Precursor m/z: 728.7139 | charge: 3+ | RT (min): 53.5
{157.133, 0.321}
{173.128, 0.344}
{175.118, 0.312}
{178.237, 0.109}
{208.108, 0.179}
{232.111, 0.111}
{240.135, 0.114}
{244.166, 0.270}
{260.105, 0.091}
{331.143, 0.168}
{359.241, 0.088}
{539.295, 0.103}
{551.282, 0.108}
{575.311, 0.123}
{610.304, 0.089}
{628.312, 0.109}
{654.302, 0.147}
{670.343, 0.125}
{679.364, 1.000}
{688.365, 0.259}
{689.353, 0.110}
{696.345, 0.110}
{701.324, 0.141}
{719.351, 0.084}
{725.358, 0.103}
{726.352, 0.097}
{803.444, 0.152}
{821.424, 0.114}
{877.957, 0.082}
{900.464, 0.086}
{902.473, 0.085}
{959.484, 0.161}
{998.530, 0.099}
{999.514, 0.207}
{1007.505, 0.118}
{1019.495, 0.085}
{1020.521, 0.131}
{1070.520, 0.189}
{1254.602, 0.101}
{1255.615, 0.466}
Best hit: AVC[Carbamidomethyl]VLKGDGPVQ[Deamidated]GTIHFEQK
Conf.: 0.70
Runners-up: AVC[Carbamidomethyl]VLKGDGPVQGTIHFEQK as its M+1 isotope (0.10); anything else (0.20)
Observed mass: 2183.120 Da
Fragment matches for the leading candidate: b3 (331.143) | y4 (551.282) | y16++ (877.957) | b9 (900.464) | y7 (902.473) | y18++ (1007.505) | y9-H2O (1070.520)

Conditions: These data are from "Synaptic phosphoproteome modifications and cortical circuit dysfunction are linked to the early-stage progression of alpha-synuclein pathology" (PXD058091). The sample material stems from Mus musculus. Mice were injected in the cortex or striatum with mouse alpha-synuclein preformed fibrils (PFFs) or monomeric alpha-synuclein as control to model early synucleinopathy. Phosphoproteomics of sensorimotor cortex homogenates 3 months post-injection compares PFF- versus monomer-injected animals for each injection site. Experimental condition: strain: C57; material: sensorimotor cortex homogenate; treatment: alpha-synuclein preformed fibrils; time: 3 months post-injection; extract: phosphopeptide enrichment (PolyMAC). Enzyme: trypsin. Fragment spectra were generated by HCD and measured on Orbitrap Fusion Lumos.